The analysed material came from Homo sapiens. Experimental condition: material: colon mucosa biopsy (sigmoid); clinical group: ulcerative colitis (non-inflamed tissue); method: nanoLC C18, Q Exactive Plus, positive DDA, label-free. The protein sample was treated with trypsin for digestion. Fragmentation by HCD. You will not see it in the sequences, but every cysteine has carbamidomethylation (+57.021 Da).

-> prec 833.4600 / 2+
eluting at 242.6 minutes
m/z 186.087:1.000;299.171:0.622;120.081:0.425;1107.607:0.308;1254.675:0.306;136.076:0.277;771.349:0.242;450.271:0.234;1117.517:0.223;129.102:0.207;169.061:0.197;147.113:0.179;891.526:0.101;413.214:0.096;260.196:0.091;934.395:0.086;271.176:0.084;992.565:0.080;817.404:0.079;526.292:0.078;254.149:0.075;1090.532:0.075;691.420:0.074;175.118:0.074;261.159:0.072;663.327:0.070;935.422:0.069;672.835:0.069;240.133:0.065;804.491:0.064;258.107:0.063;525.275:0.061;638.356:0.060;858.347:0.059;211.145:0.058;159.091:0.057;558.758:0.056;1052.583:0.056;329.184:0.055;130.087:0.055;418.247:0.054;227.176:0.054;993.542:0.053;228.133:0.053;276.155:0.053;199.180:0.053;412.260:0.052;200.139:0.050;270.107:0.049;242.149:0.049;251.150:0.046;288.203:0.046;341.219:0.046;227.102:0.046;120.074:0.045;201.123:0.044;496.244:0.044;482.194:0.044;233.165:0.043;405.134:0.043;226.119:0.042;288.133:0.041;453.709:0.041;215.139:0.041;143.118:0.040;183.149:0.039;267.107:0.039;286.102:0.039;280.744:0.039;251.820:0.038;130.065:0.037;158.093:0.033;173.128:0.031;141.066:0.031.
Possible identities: {"ANIIFN[Deamidated]TSLGAIFGVK": 0.99}
Mods: deamidation on N6
Protein's organism: Homo sapiens
Measured neutral mass: 1664.905 Da
Fragment ions:
mz,ion
120.081,imm F
129.102,y(1)-H2O
130.087,y(1)-NH3
147.113,y(1)
158.093,a(2)
169.061,b(2)-NH3
173.128,internal SL-CO
186.087,b(2)
199.180,internal II-CO
200.139,internal NI-CO
201.123,internal SL
227.176,internal II
228.133,internal NI
233.165,internal IF-CO
242.149,internal LGA
261.159,internal IF
271.176,a(3)
299.171,b(3)
329.184,internal SLGA
341.219,internal NII
412.260,b(4)
450.271,y(4)
691.420,y(7)
804.491,y(8)
891.526,y(9)
992.565,y(10)
1107.607,y(11)
1254.675,y(12)